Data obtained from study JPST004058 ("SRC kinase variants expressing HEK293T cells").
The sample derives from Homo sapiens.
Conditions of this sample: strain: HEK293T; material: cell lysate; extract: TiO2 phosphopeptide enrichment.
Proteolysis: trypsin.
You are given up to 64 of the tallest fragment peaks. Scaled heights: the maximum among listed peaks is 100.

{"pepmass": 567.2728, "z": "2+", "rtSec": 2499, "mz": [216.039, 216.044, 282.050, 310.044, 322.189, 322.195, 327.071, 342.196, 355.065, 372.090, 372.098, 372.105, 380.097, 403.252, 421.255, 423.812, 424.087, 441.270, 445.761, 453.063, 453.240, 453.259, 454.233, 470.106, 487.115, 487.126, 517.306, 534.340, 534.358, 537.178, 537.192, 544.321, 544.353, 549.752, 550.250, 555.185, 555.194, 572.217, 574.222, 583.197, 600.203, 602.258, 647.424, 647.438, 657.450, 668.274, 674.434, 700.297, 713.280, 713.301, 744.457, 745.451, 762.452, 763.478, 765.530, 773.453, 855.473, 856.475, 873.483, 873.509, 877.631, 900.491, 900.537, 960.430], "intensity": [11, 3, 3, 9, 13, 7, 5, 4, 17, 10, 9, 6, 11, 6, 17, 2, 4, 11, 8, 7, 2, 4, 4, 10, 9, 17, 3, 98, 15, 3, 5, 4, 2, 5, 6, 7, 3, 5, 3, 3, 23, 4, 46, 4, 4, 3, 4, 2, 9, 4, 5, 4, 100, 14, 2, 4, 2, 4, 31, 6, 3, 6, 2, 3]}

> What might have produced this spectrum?
Y(ph)QDILVFR
Probability: 99%
Alternatives: none

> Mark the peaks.
- a1, 216.044
- y2, 322.189
- b2-17, 355.065
- b2, 372.098
- y3, 421.255
- internal DILV, 441.270
- y7^2, 445.761
- b3, 487.126
- y4-17, 517.306
- y4, 534.340
- a4, 572.217
- b4, 600.203
- y5, 647.424
- b5, 713.301
- y6, 762.452
- y7-17, 873.483

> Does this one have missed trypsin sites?
No missed sites.

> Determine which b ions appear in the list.
b2, b3, b4 and b5.